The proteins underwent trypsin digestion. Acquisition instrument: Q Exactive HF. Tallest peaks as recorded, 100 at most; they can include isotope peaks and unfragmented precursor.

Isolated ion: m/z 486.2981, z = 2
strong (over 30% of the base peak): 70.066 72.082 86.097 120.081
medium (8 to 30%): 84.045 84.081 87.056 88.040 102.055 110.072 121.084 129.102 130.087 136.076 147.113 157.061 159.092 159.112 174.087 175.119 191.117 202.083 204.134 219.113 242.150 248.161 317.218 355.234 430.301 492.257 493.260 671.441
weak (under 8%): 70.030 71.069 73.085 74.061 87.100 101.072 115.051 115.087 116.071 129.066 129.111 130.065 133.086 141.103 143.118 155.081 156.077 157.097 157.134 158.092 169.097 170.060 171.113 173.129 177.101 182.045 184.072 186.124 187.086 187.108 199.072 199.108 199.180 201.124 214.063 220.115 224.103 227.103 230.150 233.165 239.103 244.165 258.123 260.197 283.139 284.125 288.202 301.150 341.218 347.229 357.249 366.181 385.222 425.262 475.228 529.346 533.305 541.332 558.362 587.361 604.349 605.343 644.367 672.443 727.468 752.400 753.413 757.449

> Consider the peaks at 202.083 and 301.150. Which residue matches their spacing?
The distance between the peaks is 99.067, which fits the residue mass of valine (V), 99.068.

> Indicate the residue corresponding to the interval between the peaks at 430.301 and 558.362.
With a residue mass of 128.059, glutamine (Q) matches the gap of 128.061.

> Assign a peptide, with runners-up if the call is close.
NSVLQILGK
Estimated probability: 0.99

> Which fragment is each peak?
  72.082 immonium V
  73.085 immonium V M+1
  84.045 immonium Q-NH3
  84.081 immonium K-NH3
  86.097 immonium L/I
  87.056 a1
  87.100 immonium L/I M+1
  101.072 immonium Q
  129.102 y1-H2O
  130.087 y1-NH3
  147.113 y1
  174.087 a2
  184.072 b2-H2O
  186.124 y2-H2O
  187.108 y2-NH3
  202.083 b2
  204.134 y2
  283.139 b3-H2O
  284.125 b3-NH3
  301.150 b3
  317.218 y3
  341.218 int. VLQ
  355.234 int. LQI
  430.301 y4
  541.332 y5-NH3
  558.362 y5
  671.441 y6
  672.443 y6 M+1

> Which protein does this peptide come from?
Adenylyl cyclase-associated protein (LOC100780824, I1LQ43), residues 349 to 357.

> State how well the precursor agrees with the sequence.
Calculated m/z 486.2978 implies an error of +0.5 ppm.